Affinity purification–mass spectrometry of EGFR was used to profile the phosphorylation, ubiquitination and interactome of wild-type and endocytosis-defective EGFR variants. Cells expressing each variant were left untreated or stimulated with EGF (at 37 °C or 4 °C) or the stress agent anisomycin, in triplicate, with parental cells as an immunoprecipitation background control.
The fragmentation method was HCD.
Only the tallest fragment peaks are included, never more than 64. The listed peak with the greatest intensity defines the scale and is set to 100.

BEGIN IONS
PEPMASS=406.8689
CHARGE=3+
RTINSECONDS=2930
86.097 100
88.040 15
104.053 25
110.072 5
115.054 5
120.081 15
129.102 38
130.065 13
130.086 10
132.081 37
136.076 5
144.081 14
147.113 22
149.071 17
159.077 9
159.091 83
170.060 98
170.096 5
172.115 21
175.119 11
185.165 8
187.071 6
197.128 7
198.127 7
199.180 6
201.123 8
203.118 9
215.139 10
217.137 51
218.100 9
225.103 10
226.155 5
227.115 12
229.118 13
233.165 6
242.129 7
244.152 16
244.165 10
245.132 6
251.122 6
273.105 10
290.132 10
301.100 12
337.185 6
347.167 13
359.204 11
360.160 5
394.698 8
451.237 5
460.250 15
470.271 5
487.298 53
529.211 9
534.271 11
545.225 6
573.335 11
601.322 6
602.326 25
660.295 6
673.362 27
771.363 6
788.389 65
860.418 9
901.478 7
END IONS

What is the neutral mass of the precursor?
1217.585 Da, which is the difference m/z − 1.00728 multiplied by 3.

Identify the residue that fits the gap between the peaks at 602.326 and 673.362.
The observed gap, 71.036, agrees with the residue mass of alanine (A), 71.037.

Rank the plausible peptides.
WMIDADSRPK
Chance of being right: 0.99

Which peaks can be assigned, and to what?
Imm-L/I	86.097
Imm-D	88.040
Imm-M	104.053
y1-18	129.102
y1-17	130.086
y1	147.113
int. DA-28	159.077
Imm-W	159.091
int. DA	187.071
int. ID-28	201.123
int. MI-28	217.137
y2-18	226.155
int. ID	229.118
y4^2	244.152
y2	244.165
int. MI	245.132
a2	290.132
y6^2	337.185
int. MID	360.160
y7^2	394.698
y8^2	451.237
y4-17	470.271
y4	487.298
y5	602.326
y6	673.362
y7-17	771.363
y7	788.389
y8	901.478

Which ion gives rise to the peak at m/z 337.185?
The peak at m/z 337.185 belongs to y6^2, i.e. the last 6 residues (ADSRPK), charge 2+.

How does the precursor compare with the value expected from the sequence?
The theoretical value, m/z 406.8694, yields a relative error of -1.2 ppm.

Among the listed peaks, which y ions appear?
y1, y2, y4, y5, y6, y7 and y8.

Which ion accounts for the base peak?
m/z 86.097 = Imm-L/I; the immonium ion of leucine or isoleucine.